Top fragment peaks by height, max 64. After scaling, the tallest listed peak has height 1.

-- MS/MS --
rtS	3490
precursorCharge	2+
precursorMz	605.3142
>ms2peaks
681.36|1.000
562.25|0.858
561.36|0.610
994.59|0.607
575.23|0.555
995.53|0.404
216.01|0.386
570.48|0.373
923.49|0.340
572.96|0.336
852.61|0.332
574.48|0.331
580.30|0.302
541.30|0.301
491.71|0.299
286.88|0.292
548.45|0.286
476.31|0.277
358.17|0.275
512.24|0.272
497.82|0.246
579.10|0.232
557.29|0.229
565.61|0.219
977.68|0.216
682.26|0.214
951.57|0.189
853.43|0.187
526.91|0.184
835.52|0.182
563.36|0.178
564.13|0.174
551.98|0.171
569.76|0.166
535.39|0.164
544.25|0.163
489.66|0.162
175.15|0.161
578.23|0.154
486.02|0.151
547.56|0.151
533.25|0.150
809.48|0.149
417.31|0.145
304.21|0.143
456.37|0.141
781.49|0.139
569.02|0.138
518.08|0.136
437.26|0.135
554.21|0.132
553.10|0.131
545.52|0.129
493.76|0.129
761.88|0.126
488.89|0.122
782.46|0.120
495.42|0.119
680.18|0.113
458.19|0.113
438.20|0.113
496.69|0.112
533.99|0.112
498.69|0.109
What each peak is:
y5	681.36
y9++ or y4-H2O	562.25
y8	994.59
y8 13C	995.53
b2	216.01
y7	923.49
y6	852.61
y4	580.30
b4	358.17
b5-NH3	512.24
y8++	497.82
y5 13C	682.26
y6 13C	853.43
y1	175.15
y3	417.31
y2	304.21
Peptide candidates:
* SQAAK[Carbamyl]TYLER (fairly confident, 90%)
Elemental formula: C51H84N16O18 | Explained intensity: 38% | Bonds covered: 8 of 9 | Observed mass: 1208.614 Da

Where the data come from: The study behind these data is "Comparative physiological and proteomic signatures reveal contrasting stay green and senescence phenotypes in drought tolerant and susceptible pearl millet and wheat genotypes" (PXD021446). Species listed for the study: Triticum aestivum and [Pennisetum] glaucum subsp. monodii. Sample details: extract: total protein, SDS-PAGE pre-fractionated, in-gel tryptic digest. The protease used was trypsin. Setup: LTQ Orbitrap Elite, CID. Fragment tolerance: 0.5 m/z.